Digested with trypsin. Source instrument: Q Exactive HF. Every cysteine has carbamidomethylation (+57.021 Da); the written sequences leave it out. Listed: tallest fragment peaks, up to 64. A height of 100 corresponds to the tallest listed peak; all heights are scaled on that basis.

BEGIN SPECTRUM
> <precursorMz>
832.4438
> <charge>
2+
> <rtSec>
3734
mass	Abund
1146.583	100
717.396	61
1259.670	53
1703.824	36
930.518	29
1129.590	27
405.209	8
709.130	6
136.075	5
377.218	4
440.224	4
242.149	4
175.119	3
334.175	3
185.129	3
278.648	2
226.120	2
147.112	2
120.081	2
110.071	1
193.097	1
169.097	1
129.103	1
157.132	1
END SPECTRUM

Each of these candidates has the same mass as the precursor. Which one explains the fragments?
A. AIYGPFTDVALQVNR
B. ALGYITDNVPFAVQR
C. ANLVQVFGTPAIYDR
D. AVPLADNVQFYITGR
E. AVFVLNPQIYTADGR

Pick B, ALGYITDNVPFAVQR.

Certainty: 99%
Interpreted peaks:
1146.583	y10
717.396	y6
1259.670	y11
930.518	y8
405.209	b4
136.075	imm(Y)
377.218	a4
242.149	b3
175.119	y1
334.175	LGY internal
185.129	b2
120.081	imm(F)
157.132	a2